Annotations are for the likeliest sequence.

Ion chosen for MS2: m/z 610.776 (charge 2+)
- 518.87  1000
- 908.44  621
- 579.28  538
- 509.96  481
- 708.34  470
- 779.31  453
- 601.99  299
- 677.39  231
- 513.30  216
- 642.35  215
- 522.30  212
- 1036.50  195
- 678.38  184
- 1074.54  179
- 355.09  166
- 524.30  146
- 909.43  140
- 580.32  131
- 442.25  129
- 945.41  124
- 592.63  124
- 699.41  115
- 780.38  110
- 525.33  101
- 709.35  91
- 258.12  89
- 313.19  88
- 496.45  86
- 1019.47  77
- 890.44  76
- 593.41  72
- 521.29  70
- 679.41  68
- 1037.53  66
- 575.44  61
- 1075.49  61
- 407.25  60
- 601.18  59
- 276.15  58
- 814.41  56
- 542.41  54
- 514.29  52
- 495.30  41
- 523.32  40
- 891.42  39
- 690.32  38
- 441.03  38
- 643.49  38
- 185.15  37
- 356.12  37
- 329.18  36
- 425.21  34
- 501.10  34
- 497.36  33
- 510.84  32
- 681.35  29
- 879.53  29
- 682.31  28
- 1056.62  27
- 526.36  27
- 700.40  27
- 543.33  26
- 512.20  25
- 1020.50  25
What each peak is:
276.15 y2
407.25 y3
522.30 y4
579.28 y5
708.34 y6
779.31 y7
908.44 y8
1036.50 y9
518.87 y9²⁺
575.44 y10²⁺
185.15 b2
313.19 b3
442.25 b4
513.30 b5
642.35 b6
699.41 b7
814.41 b8
945.41 b9
1074.54 b10
258.12 y2-H2O
690.32 y6-H2O
890.44 y8-H2O
1019.47 y9-NH3
509.96 y9-H2O²⁺
425.21 b4-NH3
495.30 b5-H2O
681.35 b7-H2O
1056.62 b10-H2O
601.99 prec-H2O²⁺
514.29 b5 M+1
523.32 y4 M+1
580.32 y5 M+1
643.49 b6 M+1
700.40 b7 M+1
709.35 y6 M+1
780.38 y7 M+1
909.43 y8 M+1
1020.50 y9-NH3 M+1
1037.53 y9 M+1
1075.49 b10 M+1
Suggested sequence: ALQEAEGN[+0.9840]MEK
Chance of being right: 98%
Lower-ranked matches: n/a
Modifications: deamidation on N8; Matched intensity: 80%; Bond coverage: 10 of 10; Protein match: Elongation factor Ts (tsf, Q185S9); Protein positions: 26-36; Taxon: Clostridioides difficile; Observed mass: 1219.537 Da; Residues whose order the peaks leave open: none

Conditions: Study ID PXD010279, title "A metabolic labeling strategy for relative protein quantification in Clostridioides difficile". This one is from Clostridioides difficile 630. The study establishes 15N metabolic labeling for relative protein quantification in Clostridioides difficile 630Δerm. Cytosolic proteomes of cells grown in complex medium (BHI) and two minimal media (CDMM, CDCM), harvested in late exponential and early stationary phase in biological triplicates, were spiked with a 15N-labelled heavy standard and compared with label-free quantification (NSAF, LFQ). Sample conditions: strain: 630Δerm; material: cells; extract: cytosolic protein fraction; medium: brain heart infusion (BHI) complex medium; time: late exponential phase; internal standard: 15N-labelled cells grown on 15N-CDCM. Proteins were proteolysed with trypsin. Instrument: LTQ Orbitrap Velos; fragmentation: CID. Fragment tolerance: 0.5 m/z.